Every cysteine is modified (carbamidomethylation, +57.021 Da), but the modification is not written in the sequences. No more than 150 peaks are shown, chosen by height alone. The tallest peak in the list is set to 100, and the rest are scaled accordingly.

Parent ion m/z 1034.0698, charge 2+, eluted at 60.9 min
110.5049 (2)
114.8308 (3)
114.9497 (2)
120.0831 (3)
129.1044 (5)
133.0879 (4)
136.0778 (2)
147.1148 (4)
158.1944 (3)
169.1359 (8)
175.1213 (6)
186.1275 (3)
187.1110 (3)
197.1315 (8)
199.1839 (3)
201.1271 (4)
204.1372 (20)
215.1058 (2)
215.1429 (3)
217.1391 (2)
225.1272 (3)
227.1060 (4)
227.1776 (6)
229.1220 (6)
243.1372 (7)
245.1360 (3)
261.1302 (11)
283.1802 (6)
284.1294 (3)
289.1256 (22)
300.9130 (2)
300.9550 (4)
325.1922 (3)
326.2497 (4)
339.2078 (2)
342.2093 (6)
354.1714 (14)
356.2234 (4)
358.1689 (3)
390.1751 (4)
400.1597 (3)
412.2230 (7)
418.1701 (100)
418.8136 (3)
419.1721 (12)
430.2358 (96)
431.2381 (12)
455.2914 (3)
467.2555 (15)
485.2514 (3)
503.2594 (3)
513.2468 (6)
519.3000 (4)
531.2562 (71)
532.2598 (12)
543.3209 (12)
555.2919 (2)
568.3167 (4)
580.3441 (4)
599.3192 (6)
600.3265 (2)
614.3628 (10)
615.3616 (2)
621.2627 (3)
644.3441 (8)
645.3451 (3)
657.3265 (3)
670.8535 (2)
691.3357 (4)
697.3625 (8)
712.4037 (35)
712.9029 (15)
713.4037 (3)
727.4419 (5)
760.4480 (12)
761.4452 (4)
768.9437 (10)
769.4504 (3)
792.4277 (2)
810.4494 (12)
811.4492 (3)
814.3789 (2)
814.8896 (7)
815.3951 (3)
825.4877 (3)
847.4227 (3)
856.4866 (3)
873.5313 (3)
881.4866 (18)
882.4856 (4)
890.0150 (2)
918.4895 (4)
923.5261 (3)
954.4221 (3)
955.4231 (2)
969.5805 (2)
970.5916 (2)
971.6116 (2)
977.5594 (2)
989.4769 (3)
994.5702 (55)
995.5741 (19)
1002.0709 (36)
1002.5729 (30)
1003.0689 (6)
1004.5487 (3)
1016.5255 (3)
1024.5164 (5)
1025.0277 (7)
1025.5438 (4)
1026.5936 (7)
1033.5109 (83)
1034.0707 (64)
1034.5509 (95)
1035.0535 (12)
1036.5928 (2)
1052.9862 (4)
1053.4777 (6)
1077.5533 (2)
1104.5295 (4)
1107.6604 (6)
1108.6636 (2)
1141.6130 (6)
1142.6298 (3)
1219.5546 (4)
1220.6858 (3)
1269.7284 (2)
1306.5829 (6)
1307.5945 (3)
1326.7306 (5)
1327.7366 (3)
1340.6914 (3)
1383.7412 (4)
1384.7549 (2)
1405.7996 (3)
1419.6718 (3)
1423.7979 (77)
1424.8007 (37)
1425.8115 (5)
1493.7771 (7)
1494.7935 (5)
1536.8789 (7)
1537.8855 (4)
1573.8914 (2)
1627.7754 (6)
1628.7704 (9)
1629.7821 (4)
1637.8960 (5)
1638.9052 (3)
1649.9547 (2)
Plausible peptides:
  [Formyl]-M[Oxidation]IELLPGKDGLEIALPEGK | 90%
Molecular formula: C92H155N21O30S | Calculated monoisotopic mass: 2066.0969 Da | Mass error: +13.6 ppm | Matched intensity: 63% | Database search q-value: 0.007 | Neutral mass: 2066.125 Da
Annotation: 147.1148 [y1], 204.1372 [y2], 430.2358 [y4], 543.3209 [y5], 614.3628 [y6], 727.4419 [y7], 856.4866 [y8], 969.5805 [y9], 1026.5936 [y10], 1141.6130 [y11], 1269.7284 [y12], 1326.7306 [y13], 1423.7979 [y14], 712.4037 [y14²⁺], 1536.8789 [y15], 768.9437 [y15²⁺], 1649.9547 [y16], 825.4877 [y16²⁺], 890.0150 [y17²⁺], 289.1256 [b2], 418.1701 [b3], 531.2562 [b4], 644.3441 [b5], 1340.6914 [b12], 670.8535 [b12²⁺], 1637.8960 [b15], 129.1044 [y1-H2O], 186.1275 [y2-H2O], 187.1110 [y2-NH3], 412.2230 [y4-H2O], 1405.7996 [y14-H2O], 881.4866 [y17-NH3²⁺], 225.1272 [b2-CH4SO], 354.1714 [b3-CH4SO], 400.1597 [b3-H2O], 467.2555 [b4-CH4SO], 513.2468 [b4-H2O], 580.3441 [b5-CH4SO], 1024.5164 [b9-NH3], 810.4494 [b15-H2O²⁺], 261.1302 [a2], 390.1751 [a3], 503.2594 [a4], 1002.0709 [p-CH4SO²⁺], 1025.5438 [p-NH3²⁺], 1034.0707 [p²⁺], 199.1839 [LL-CO internal], 215.1429 [IE-CO internal], 227.1060 [PE internal], 227.1776 [LL internal], 243.1372 [IE internal], 283.1802 [PGK internal], 284.1294 [PEG internal], 356.2234 [IEL internal], 568.3167 [PGKDGL internal], 419.1721 [b3 M+1], 431.2381 [y4 M+1], 532.2598 [b4 M+1], 615.3616 [y6 M+1], 645.3451 [b5 M+1], 712.9029 [y14²⁺ M+1], 713.4037 [y14²⁺ M+2], 769.4504 [y15²⁺ M+1], 970.5916 [y9 M+1], 1002.5729 [p-CH4SO²⁺ M+1], 1003.0689 [p-CH4SO²⁺ M+2], 1327.7366 [y13 M+1], 1424.8007 [y14 M+1], 1425.8115 [y14 M+2], 1537.8855 [y15 M+1], 1638.9052 [b15 M+1]

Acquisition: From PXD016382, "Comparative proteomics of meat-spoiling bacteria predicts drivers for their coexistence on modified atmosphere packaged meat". The sample: material: bacterial cells; medium: meat simulation medium; time: exponential growth phase. Digestion enzyme: trypsin. The mass spectrometer used was Q Exactive HF-X, with HCD as the fragmentation method.